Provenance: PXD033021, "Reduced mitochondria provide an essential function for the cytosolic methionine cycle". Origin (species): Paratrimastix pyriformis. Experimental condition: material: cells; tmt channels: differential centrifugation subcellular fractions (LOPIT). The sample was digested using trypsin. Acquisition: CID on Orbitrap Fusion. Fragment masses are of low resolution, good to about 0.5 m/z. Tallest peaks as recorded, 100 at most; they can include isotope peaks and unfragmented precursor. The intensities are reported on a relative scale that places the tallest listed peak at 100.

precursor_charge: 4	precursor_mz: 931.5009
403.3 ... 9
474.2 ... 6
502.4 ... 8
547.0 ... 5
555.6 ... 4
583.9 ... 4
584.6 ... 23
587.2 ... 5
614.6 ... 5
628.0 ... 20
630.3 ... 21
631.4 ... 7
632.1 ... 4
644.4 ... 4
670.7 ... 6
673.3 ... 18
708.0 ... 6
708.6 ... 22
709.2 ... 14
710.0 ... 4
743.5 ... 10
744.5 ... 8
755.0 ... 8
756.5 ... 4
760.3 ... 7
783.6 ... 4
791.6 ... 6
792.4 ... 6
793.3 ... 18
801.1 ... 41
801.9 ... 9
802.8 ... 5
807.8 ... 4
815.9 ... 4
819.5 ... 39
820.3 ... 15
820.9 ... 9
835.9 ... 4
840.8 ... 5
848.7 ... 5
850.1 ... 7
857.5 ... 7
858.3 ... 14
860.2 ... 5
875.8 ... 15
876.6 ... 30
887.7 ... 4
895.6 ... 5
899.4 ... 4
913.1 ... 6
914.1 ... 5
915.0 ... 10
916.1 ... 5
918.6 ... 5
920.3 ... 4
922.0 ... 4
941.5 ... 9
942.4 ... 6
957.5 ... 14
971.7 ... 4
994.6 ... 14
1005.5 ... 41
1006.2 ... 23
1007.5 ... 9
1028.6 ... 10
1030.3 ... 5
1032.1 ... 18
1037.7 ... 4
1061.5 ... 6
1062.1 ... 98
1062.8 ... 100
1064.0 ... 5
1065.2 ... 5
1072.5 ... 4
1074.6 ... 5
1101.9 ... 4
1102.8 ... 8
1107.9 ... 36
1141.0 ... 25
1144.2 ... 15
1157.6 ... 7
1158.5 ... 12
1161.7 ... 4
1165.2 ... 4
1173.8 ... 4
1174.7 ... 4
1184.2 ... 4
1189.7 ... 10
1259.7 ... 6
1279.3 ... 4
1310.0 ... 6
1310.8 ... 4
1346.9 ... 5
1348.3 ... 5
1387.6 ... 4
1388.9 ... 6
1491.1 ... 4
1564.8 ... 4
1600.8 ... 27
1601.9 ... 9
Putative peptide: (tmt)-K(tmt)LADSMGIAYELMQLPGTSTEADVIQVVER
Chance of being right: 98%
Modifications: a TMT 6/10/11-plex tag on the N-terminus and a TMT 6/10/11-plex tag on K1
Molecular formula: C157[13C]8H274N38[15N]2O52S2
Theoretical neutral mass: 3721.9676 Da
Matched intensity: 38%
Bonds covered: 13 of 29
Source protein: Bifunctional protein FolD (PAPYR_2026, A0ABQ8UQM9)
Residues: 70-99
Organism: Paratrimastix pyriformis
Precursor neutral mass: 3721.974 Da
Order not fixed by the main ion series: K1-G7, I8-Y10, L12-M13, P16-T20, D23-V24, V28-R30
Fragment assignments: 1062.1 is b15(2+), 801.1 is y15(2+), 1005.5 is b14(2+), 819.5 is b11(2+), 1107.9 is y20(2+), 1600.8 is y15, 630.3 is y5, 673.3 is b9(2+) or y12(2+), 957.5 is y8, 743.5 is y6, 1028.6 is y9, 1189.7 is y21(2+) or b18(2+), 941.5 is b13(2+), 1601.9 is y15 isotope, 403.3 is y3, 502.4 is y4, 857.5 is y16(2+), 631.4 is y5 isotope, 1157.6 is y10, 1348.3 is b21(2+), 1161.7 is b7